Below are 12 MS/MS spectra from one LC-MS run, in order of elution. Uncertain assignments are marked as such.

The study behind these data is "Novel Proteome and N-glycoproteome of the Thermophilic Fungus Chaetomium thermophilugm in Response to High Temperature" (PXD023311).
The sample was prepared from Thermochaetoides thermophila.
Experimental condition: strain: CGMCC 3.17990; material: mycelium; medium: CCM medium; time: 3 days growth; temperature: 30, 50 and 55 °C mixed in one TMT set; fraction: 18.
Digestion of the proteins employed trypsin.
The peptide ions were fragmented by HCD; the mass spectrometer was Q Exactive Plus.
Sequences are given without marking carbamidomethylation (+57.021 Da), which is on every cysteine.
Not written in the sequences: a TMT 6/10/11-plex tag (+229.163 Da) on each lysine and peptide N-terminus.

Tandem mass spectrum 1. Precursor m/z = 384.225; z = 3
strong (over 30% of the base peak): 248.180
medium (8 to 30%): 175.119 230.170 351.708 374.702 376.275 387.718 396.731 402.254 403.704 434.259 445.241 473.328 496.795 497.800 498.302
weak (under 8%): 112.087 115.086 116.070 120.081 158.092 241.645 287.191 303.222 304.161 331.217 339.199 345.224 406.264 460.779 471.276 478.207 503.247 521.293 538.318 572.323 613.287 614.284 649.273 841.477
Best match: NLDPHVAR (prob. 40%); else other (prob. 60%)
Neutral mass: 1149.653 Da
Matched peaks: y(1) at 175.12; y(3) at 345.22; y(4) 2+ at 241.65; b(3) at 572.32; y(1)-NH3 at 158.09; imm R-NH3 at 112.09; cleaved tag at 230.17

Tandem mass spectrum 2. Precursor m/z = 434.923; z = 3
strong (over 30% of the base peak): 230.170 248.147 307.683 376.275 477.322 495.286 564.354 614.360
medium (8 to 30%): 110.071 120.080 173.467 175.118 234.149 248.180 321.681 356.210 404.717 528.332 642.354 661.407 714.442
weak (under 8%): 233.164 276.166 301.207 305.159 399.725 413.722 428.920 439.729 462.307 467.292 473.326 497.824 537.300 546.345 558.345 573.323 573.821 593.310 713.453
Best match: unidentified
Neutral mass: 1301.747 Da

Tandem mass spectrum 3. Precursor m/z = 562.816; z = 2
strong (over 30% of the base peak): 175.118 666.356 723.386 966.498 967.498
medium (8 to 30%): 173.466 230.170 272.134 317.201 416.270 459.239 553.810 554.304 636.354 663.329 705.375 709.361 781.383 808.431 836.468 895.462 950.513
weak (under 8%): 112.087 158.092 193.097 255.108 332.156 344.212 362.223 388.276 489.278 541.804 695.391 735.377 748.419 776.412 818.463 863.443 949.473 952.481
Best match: STAFLNSR (prob. 55%); else other (prob. 45%)
Neutral mass: 1123.617 Da
Matched peaks: y(1) at 175.12; y(7) at 808.43; b(1) at 317.20; b(4) at 636.35; b(7) at 950.51; y(1)-NH3 at 158.09; precursor-H2O 2+ at 553.81; precursor-NH3 2+ at 554.30; imm R-NH3 at 112.09; cleaved tag at 230.17

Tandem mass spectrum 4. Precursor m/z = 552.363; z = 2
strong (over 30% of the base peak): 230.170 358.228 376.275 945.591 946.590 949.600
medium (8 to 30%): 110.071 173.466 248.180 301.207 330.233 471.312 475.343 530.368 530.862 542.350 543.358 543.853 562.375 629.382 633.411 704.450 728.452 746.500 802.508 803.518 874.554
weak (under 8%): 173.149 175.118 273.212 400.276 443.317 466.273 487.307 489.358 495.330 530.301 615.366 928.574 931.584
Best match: AGLSAVK (prob. 60%); else AGLASVK (prob. 5%); else other (prob. 35%)
These differ by one swap of neighbours.
Neutral mass: 1102.711 Da
Matched peaks, taking the likeliest candidate: y(1) at 376.28; y(2) at 475.34; y(4) at 633.41; y(5) at 746.50; y(6) at 803.52; b(1) at 301.21; b(2) at 358.23; b(3) at 471.31; b(5) at 629.38; b(6) at 728.45; a(1) at 273.21; a(2) at 330.23; a(3) at 443.32; precursor-H2O 2+ at 543.36; precursor-NH3 2+ at 543.85; cleaved tag at 230.17

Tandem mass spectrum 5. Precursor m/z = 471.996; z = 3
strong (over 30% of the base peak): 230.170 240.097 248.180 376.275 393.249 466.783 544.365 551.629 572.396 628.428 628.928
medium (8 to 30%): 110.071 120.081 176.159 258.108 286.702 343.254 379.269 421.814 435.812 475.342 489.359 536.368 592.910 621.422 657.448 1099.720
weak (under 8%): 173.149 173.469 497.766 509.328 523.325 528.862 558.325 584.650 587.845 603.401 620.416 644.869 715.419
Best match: unknown
Neutral mass: 1412.966 Da

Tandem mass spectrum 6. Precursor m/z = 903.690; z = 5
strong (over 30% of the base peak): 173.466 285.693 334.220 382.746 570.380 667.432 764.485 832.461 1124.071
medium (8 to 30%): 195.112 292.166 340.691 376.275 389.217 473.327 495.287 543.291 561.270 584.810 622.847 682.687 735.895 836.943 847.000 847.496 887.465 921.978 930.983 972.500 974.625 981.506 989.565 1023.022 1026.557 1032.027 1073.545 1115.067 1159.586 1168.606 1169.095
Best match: no reliable match
Neutral mass: 4513.414 Da

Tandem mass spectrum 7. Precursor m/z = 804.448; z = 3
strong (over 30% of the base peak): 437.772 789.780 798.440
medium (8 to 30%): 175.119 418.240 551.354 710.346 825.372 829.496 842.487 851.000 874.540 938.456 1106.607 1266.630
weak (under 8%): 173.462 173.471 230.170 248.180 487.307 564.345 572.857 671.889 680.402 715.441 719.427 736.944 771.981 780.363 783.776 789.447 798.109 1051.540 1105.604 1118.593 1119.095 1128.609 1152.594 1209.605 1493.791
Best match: not identified
Neutral mass: 2410.322 Da

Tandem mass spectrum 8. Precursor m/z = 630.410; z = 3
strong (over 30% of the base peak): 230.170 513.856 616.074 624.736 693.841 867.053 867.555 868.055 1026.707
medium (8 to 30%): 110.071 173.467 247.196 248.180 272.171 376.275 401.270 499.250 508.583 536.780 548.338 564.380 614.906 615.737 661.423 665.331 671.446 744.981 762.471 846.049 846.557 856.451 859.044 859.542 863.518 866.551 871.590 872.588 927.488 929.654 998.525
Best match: not identified
Neutral mass: 1888.208 Da

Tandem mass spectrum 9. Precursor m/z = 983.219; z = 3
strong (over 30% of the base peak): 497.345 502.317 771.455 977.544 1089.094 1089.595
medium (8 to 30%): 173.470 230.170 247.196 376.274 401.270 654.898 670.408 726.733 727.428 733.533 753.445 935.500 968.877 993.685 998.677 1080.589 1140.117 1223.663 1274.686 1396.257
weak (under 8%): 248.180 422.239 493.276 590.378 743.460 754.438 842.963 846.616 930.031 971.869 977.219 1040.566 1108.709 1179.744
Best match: no reliable match
Neutral mass: 2946.635 Da

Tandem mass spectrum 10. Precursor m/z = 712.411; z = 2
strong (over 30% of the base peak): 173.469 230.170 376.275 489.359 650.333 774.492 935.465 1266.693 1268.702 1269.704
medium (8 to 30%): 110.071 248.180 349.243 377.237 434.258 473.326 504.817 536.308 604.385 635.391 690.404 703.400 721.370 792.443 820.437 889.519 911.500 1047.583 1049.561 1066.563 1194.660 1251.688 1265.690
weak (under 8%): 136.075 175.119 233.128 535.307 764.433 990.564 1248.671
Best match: not identified
Neutral mass: 1422.807 Da

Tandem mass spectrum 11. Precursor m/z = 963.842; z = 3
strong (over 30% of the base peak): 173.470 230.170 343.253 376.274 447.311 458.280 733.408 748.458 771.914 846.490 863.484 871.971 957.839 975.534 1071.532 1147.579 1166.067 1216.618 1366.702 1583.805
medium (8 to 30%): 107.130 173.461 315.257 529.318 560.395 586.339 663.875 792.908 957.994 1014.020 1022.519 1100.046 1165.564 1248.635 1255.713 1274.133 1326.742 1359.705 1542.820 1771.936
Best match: LYDPNMPSSLPFHVFMSHLAK (prob. 85%); else other (prob. 15%)
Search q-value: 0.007
Protein match: RING-type E3 ubiquitin transferase (CTHT_0040080, G0S8R6)
Neutral mass: 2888.504 Da
Residues the ladder does not order: Y2-H18
Matched peaks: y(1) at 376.27; y(2) at 447.31; y(3) at 560.40; y(20) 2+ at 1274.13; b(1) at 343.25; b(18) 2+ at 1165.56; a(1) at 315.26; precursor-H2O 3+ at 957.84; cleaved tag at 230.17; b(18) 2+ 13C at 1166.07

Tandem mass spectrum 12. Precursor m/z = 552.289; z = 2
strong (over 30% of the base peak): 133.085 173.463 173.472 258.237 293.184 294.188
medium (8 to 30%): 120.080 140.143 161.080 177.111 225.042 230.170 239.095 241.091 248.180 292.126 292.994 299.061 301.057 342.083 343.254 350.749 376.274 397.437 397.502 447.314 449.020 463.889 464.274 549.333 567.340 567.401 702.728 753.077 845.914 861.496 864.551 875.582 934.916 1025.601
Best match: no confident match
Neutral mass: 1102.563 Da